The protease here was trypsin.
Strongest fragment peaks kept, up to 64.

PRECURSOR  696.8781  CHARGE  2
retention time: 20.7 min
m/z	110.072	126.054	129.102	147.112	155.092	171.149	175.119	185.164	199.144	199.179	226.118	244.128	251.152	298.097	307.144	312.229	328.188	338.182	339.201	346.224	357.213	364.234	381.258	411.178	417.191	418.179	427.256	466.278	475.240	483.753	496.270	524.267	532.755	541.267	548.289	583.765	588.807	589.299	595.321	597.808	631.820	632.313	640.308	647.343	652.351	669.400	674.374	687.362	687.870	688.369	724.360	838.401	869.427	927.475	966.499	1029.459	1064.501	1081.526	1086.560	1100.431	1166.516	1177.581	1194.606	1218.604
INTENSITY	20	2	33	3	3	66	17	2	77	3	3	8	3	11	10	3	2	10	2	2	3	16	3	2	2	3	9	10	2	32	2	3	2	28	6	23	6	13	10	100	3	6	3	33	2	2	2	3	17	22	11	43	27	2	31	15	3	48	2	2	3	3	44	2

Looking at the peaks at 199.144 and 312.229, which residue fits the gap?
The residue mass of leucine or isoleucine (L/I) is 113.084, which matches the gap of 113.085.

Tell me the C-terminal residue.
Residue: arginine (R).

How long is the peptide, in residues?
Residue count: 11.

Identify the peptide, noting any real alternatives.
1. VVIDKNEEKYR, 99%

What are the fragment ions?
171.15: a2, 175.12: y1, 199.14: b2, 244.13: int(DK), 312.23: b3, 328.19: int(VID), 338.18: y2, 357.21: int(IDK), 427.26: b4, 466.28: y3, 475.24: y7-17^2, 483.75: y7^2, 532.76: y8-17^2, 541.27: y8^2, 588.81: y9-18^2, 589.30: y9-17^2, 595.32: y4, 597.81: y9^2, 647.34: y10^2, 669.40: b6, 687.87: p-18^2, 688.37: p-17^2, 724.36: y5, 838.40: y6, 927.48: b8, 966.50: y7, 1064.50: y8-17, 1081.53: y8, 1177.58: y9-17, 1194.61: y9

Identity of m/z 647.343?
For m/z 647.343, the assignment is y10^2: the last 10 residues (VIDKNEEKYR), charge 2+.

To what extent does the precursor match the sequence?
Referenced to the computed m/z of 696.8777, the error is +0.6 ppm.